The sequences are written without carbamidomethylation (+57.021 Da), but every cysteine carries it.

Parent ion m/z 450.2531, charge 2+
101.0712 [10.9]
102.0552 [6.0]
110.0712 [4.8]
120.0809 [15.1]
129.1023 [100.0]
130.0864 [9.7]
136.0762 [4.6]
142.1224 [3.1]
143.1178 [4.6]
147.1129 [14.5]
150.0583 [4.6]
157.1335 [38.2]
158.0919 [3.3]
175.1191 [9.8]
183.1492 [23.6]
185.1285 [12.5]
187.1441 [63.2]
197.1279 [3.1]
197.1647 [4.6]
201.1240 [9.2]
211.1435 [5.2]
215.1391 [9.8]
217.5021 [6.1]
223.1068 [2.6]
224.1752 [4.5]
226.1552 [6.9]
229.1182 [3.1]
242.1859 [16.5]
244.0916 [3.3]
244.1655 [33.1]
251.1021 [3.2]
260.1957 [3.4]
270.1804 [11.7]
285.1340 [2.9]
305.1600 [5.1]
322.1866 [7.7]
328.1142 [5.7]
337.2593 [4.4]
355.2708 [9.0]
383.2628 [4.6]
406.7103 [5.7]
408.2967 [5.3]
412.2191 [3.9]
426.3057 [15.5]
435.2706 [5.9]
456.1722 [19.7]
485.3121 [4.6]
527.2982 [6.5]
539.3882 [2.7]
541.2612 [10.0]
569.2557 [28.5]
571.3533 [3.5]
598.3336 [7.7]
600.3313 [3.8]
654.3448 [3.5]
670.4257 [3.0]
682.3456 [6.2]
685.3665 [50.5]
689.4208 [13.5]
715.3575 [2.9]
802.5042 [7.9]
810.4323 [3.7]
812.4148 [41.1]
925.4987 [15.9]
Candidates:
#1 TIYYLAR (confidence 90%)
Elemental formula: C43H66N10O11; Mass error: +0.4 ppm; Intensity explained: 21%; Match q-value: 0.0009; Protein match: P2Y purinoceptor 4 (P2RY4, P51582); Residues: 266-272; Order not fixed by the main ion series: T1-I2
Fragment assignments: 175.12 [y1], 685.37 [y5], 215.14 [b2], 541.26 [b4], 654.34 [b5], 158.09 [y1-17], 197.13 [b2-18], 187.14 [a2], 136.08 [immonium Y]
Another precursor seems to contribute: LAIKLPDDQIPK, 3+, precursor 450.94. Ions: 147.11 [y1], 185.13 [b2], 244.17 [y2], 426.31 [b4], 539.39 [b5], 600.33 [y5], 715.36 [y6], 812.41 [y7], 925.50 [y8]

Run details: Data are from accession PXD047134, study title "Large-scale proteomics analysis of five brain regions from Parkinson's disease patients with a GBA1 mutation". Sample species: Homo sapiens. The sample: material: brain tissue; clinical group: idiopathic Parkinson's disease. Peptides were generated by digestion with trypsin. Note that the data were acquired on Q Exactive HF with HCD fragmentation.